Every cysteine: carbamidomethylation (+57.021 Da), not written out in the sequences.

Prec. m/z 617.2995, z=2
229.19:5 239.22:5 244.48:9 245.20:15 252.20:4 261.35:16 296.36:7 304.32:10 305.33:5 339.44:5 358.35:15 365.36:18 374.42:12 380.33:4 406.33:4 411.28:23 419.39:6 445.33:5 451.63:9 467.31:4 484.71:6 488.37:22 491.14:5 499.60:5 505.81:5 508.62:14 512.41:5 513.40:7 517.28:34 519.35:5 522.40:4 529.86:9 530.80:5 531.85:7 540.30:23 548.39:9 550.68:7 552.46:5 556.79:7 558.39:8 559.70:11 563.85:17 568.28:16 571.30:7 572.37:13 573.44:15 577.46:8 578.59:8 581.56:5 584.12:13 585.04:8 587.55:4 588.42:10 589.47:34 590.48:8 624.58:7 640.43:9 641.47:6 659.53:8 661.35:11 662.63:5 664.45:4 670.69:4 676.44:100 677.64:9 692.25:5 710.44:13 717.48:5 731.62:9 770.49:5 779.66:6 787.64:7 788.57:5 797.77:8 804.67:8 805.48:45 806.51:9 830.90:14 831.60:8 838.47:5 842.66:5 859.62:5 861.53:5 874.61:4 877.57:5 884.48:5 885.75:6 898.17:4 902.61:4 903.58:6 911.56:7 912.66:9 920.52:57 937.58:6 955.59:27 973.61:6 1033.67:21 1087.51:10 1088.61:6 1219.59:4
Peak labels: y2+ +NK (261.35) | y3+ +L (374.42) | y4+ +N (488.37) | y5+ +T (589.47) | y6+ +S (676.44) | y7+ +E (805.48) | y8+ +D (920.52) | y9+ +L (1033.67) | y9++ (517.28) | b5+ (558.39) | b9+ (973.61) | b10+ +N (1087.51) | y5-NH3+ (572.37) | y8-H2O+ (902.61) | y8-NH3+ (903.58) | b4-H2O+ (411.28) | b5-H2O+ (540.30) | b9-H2O+ (955.59) | y5+ isotope (590.48) | y7+ isotope (806.51) | b10+ isotope (1088.61)
Hits:
#1 EALDESTNLNK - near certain, 99%
Modifications: none | Chemical formula: C50H84N14O22 | Precursor mass error: -3.3 ppm | Matched intensity: 45% | Bonds covered: 9 of 10 | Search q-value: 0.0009 | Precursor neutral mass: 1232.584 Da | Residues the ladder does not order: E1-A2

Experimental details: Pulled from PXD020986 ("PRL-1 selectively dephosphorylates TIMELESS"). The material is from Drosophila melanogaster. Sample conditions: strain: S2; material: cells, immunoprecipitated gel band. Protein cleavage by trypsin. The instrument was LTQ Orbitrap Elite, and the fragmentation method was CID. Expect fragment mass errors of up to 0.5 m/z.